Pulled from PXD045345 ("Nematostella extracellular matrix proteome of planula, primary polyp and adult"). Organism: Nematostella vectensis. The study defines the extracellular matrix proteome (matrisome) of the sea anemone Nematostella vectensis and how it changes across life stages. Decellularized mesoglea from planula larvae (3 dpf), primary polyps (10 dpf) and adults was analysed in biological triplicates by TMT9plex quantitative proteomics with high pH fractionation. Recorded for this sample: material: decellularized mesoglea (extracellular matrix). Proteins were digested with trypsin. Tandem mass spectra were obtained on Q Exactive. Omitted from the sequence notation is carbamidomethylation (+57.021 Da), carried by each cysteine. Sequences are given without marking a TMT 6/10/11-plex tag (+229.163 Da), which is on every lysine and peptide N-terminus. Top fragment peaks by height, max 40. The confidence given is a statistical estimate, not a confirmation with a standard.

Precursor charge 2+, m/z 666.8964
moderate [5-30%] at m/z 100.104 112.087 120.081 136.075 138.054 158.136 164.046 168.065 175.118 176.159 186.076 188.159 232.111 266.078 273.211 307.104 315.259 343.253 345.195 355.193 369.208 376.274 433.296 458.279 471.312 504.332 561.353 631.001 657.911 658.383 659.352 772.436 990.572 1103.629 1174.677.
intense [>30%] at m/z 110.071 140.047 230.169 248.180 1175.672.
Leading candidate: DLSNIQGK
How sure: 99%
Competing matches: none
PTMs: only the fixed ones
Error: -2.4 ppm
Intensity explained: 31%
Backbone bonds with an ion: 6 of 7
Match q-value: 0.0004
Species: Nematostella vectensis
Neutral mass: 1331.778 Da
Order not shown by the fragments: S3-N4
Matched peaks:
* 230.169 = tag ion
* 345.195 = b1
* 376.274 = y1
* 433.296 = y2
* 458.279 = b2
* 561.353 = y3
* 658.383 = precursor-17^2
* 659.352 = b4
* 772.436 = b5